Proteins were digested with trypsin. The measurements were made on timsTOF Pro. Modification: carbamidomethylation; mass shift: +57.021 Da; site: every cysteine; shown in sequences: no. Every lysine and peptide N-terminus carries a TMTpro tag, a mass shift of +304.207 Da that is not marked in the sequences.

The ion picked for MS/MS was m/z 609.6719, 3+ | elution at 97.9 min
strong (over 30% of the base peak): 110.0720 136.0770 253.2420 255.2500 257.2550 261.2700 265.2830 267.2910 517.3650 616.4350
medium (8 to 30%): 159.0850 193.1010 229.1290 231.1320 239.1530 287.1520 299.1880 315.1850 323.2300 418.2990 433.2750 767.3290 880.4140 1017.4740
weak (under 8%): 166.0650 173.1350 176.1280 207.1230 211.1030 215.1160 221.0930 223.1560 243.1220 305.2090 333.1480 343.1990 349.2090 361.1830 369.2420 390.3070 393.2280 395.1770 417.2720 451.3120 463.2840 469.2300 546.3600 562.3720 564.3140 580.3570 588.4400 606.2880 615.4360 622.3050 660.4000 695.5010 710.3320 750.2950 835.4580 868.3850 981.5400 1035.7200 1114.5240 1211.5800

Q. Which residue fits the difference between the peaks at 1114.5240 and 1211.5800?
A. The gap is 97.0560, which matches proline (P), residue mass 97.0528.

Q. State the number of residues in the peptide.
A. Residues: 14.

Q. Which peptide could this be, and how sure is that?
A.
  IVVPPHLGYGEEGR - 99%

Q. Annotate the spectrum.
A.
ion	m/z
y3	361.1830
y7	767.3290
y8	880.4140
y9	1017.4740
y10	1114.5240
y11	1211.5800
y11 2+	606.2880
b1	418.2990
b2	517.3650
b3	616.4350
y2-NH3	215.1160
b10-H2O 2+	660.4000
a1	390.3070
a3	588.4400
immonium H	110.0720
immonium Y	136.0770

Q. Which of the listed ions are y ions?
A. y3, y7, y8, y9, y10 and y11.

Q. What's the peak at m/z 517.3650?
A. m/z 517.3650 = b2; the first 2 residues (IV), charge 1+.